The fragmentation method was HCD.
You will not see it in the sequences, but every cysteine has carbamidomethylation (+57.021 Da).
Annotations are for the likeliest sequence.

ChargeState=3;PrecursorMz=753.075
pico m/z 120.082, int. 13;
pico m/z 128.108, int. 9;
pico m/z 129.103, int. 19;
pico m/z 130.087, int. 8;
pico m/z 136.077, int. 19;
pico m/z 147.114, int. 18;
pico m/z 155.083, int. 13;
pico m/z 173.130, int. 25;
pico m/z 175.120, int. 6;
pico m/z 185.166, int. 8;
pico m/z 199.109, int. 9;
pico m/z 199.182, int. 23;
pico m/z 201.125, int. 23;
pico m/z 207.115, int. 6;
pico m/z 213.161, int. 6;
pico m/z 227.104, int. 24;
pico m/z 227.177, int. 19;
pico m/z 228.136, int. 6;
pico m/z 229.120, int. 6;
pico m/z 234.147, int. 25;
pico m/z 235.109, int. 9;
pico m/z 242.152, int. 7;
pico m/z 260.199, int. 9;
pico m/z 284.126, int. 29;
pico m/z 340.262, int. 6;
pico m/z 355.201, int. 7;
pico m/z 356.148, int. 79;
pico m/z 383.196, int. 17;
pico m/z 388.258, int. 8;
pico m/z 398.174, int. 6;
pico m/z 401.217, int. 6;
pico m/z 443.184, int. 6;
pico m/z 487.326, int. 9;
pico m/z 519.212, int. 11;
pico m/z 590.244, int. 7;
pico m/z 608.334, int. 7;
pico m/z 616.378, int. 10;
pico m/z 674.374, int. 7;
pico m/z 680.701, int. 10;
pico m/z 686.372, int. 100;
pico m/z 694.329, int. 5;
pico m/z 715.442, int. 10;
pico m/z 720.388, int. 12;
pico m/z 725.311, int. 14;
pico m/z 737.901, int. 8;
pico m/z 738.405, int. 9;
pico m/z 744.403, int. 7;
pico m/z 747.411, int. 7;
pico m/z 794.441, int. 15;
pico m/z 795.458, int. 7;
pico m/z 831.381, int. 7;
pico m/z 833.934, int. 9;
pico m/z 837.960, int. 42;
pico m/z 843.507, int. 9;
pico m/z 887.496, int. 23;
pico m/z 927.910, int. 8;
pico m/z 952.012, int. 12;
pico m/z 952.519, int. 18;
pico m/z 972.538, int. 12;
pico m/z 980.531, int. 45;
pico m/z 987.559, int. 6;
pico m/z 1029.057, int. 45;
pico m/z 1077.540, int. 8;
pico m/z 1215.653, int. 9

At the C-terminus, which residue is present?
K, that is, lysine.

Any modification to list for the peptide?
No reportable modification.

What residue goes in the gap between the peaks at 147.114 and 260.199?
Difference 113.085, in line with leucine or isoleucine (L/I) (residue mass 113.084).

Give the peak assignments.
686.372 -> y19^3, 1029.057 -> y19^2, 980.531 -> y18^2, 837.960 -> y15^2, 284.126 -> int(PGE), 173.130 -> a2, 201.125 -> b2, 887.496 -> y16^2, 129.103 -> y1-H2O, 952.519 -> y17^2 M+1, 147.114 -> y1, 383.196 -> int(PGEV), 794.441 -> y14^2, 120.082 -> immonium F, 952.012 -> y17^2, 738.405 -> y13^2 M+1, 260.199 -> y2, 130.087 -> y1-NH3, 1077.540 -> y10, 737.901 -> y13^2, 355.201 -> b4

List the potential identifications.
{"VTPGEVSIQLRPGAEANFMLK": "99%"}